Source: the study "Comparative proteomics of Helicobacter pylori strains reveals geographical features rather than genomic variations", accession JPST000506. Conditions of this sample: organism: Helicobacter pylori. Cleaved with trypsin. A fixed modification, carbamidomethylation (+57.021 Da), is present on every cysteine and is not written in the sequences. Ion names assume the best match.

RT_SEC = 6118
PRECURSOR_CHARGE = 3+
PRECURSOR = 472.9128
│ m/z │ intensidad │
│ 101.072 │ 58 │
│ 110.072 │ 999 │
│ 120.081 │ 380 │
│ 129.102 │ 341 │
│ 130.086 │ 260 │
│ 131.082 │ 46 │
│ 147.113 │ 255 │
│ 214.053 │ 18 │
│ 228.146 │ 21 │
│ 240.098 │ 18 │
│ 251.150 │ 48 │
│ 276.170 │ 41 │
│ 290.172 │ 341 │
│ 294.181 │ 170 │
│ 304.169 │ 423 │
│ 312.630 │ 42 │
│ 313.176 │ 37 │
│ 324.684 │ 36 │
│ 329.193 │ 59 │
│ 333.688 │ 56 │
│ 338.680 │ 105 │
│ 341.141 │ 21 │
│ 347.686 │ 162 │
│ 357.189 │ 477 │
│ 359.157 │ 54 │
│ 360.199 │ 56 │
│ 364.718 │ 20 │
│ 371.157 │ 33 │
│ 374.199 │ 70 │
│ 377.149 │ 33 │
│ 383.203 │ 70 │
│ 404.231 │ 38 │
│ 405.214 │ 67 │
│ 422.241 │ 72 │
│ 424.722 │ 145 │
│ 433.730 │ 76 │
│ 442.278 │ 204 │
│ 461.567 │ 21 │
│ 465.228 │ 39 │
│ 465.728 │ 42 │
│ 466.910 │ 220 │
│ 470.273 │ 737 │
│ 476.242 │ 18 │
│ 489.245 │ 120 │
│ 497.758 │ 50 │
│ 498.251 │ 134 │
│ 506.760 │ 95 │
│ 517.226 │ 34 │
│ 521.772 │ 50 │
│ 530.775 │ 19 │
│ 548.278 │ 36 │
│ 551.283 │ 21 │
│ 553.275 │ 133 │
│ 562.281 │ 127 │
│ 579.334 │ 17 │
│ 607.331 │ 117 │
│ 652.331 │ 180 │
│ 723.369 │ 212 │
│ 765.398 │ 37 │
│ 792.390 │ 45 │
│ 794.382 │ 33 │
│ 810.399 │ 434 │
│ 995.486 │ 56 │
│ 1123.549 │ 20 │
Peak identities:
147.113  y1+ +K
294.181  y2+ +F
422.241  y3+ +Q
551.283  y4+ +E
652.331  y5+ +T
723.369  y6+ +A
810.399  y7+ +S
530.775  y9++ +IH
228.146  b2+ +RA
357.189  b3+ +E
470.273  b4+ +I
607.331  b5+ +H
304.169  b5++
347.686  b6++ +S
765.398  b7+ +A
383.203  b7++
433.730  b8++ +T
995.486  b9+ +E
498.251  b9++
1123.549  b10+ +Q
562.281  b10++
129.102  y1-H2O+
130.086  y1-NH3+
276.170  y2-H2O+
404.231  y3-H2O+
405.214  y3-NH3+
792.390  y7-H2O+
465.228  y8-H2O++
521.772  y9-H2O++
338.680  b6-H2O++
374.199  b7-H2O++
424.722  b8-H2O++
489.245  b9-H2O++
553.275  b10-H2O++
329.193  a3+
442.278  a4+
579.334  a5+
466.910  precursor-H2O+++
251.150  internal IH
359.157  internal TEQ
101.072  immonium Q
110.072  immonium H
120.081  immonium F
465.728  y8-H2O++ isotope
Call: RAEIHSATEQFK, probability 99%
Modifications: none
Chemical formula: C61H97N19O20
Precursor error: +0.6 ppm
Matched intensity: 88%
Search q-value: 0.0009
Protein: NADH-quinone oxidoreductase subunit I (nuoI, A0A2T6SR35)
Measured neutral mass: 1415.717 Da
Residues whose order the peaks leave open: R1-A2